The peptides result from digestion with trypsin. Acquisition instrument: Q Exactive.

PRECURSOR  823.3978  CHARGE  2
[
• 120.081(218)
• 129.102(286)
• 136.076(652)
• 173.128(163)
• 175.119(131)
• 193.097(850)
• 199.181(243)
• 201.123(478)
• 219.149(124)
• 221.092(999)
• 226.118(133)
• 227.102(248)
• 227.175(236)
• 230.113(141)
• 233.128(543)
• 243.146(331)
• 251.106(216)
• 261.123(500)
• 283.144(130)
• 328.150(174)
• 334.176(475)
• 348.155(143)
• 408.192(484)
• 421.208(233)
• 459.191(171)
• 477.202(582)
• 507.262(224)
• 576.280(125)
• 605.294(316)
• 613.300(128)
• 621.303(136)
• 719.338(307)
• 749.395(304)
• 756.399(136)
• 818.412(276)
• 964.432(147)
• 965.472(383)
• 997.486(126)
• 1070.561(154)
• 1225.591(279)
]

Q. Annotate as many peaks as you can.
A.
* 120.081 = immonium F
* 136.076 = immonium Y
* 173.128 = int(LS-CO)
* 193.097 = a2
* 201.123 = int(LS)
* 221.092 = b2
* 227.102 = int(PE)
* 233.128 = int(PY-CO)
* 243.146 = int(NK)
* 251.106 = y2
* 261.123 = int(PY)
* 328.150 = int(PET)
* 334.176 = b3
* 348.155 = int(SPY)
* 408.192 = int(PYF)
* 421.208 = b4
* 459.191 = y4-H2O
* 477.202 = y4
* 507.262 = int(PYFV)
* 605.294 = y5
* 613.300 = y10++
* 621.303 = int(PYFVN)
* 719.338 = y6
* 749.395 = int(PYFVNK)
* 818.412 = y7
* 965.472 = y8
* 1225.591 = y10

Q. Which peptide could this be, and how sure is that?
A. GYLSPYFVNKPETM (confidence 0.99)

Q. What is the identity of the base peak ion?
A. m/z 221.092 is labelled b2, which refers to the first 2 residues (GY), charge 1+.